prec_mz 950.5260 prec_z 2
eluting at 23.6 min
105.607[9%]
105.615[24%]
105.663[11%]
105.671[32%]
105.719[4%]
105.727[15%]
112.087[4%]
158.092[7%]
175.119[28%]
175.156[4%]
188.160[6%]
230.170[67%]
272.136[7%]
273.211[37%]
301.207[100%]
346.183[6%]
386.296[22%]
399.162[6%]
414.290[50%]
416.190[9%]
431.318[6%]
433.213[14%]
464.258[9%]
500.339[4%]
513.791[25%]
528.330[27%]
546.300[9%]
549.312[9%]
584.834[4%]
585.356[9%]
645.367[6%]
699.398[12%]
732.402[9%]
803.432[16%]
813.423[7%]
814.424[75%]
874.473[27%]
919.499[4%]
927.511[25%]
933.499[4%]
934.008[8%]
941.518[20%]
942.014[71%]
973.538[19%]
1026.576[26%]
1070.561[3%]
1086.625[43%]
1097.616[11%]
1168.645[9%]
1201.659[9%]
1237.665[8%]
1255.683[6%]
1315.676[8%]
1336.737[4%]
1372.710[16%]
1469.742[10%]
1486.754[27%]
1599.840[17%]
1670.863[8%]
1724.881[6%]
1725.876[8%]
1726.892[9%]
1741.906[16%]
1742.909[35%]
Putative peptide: [TMT6plex]-AINGNDIVAASVLSGNR (almost certain, 99%)
Mods: a TMT 6/10/11-plex tag on the N-terminus
Theoretical neutral mass: 1899.0377 Da
Explained intensity: 76%
Backbone bonds with an ion: 15 of 16
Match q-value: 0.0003
Stretches of unproven order: G15-N16
Annotation:
112.087 R-NH3 immonium
158.092 y1-NH3
175.119 y1
230.170 whole tag
272.136 y2-NH3
273.211 a1
301.207 b1
346.183 y3
386.296 a2
414.290 b2
416.190 y4-NH3
433.213 y4
500.339 a3
528.330 b3
546.300 y5
585.356 b4
645.367 y6
699.398 b5
732.402 y7
803.432 y8
814.424 b6
874.473 y9
927.511 b7
941.518 parent-H2O++
942.014 parent-NH3++
973.538 y10
1026.576 b8
1086.625 y11
1097.616 b9
1168.645 b10
1201.659 y12
1237.665 b11-H2O
1255.683 b11
1315.676 y13
1336.737 b12-H2O
1372.710 y14
1469.742 y15-NH3
1486.754 y15
1599.840 y16

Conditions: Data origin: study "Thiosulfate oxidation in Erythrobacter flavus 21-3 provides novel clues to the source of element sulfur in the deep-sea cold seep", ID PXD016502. The biological material was derived from Qipengyuania flava. Conditions of this sample: strain: 21-3; genome: CP032228; material: cells; genotype: wild type; medium: 2216E marine broth in artificial seawater. The digestion used trypsin. Precursors were fragmented using HCD; instrument: Q Exactive Plus.